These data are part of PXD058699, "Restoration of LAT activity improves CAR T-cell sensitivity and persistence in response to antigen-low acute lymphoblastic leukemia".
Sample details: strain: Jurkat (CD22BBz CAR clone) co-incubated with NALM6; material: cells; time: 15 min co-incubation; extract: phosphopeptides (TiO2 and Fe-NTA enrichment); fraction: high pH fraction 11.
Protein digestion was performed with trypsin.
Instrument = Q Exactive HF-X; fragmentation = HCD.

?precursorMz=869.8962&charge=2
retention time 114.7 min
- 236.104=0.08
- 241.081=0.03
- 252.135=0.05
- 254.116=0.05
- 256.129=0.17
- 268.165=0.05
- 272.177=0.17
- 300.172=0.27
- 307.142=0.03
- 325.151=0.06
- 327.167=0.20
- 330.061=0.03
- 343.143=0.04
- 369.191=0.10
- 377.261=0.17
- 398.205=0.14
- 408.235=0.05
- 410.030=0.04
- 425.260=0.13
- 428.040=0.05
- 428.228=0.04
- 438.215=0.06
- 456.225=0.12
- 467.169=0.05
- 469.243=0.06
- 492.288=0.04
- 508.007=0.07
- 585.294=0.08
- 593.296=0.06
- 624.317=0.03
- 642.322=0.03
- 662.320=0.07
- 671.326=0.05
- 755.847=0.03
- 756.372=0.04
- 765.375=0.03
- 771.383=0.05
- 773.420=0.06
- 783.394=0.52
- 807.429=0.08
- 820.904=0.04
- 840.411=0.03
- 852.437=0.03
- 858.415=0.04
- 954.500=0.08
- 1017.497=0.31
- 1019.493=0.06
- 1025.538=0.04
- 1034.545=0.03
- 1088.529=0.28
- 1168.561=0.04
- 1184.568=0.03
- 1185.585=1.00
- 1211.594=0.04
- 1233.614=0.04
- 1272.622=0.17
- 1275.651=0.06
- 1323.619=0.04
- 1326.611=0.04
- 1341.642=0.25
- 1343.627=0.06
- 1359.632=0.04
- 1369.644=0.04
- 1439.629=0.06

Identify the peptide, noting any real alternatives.
LWS[Phospho]SPAFSPTC[Carbamidomethyl]PFR[Label:13C(6)] [near certain, 98%]

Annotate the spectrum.
y3 = 425.260; y4 = 585.294; y6 = 783.394; y8 = 1017.497; y9 = 1088.529; y10 = 1185.585; y10++ = 593.296; y11 = 1272.622; y12 = 1439.629; b2 = 300.172; b3 = 467.169; y3-NH3 = 408.235; y6-H2O = 765.375; y10-NH3 = 1168.561; y12-H3PO4 = 1341.642; y12-H3PO4++ = 671.326; b3-H3PO4 = 369.191; b4-H3PO4 = 456.225; b6-H3PO4 = 624.317; b7-H3PO4 = 771.383; b8-H3PO4 = 858.415; a2 = 272.177; p-H3PO4++ = 820.904; int(SPA) = 256.129

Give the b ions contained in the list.
b2 and b3.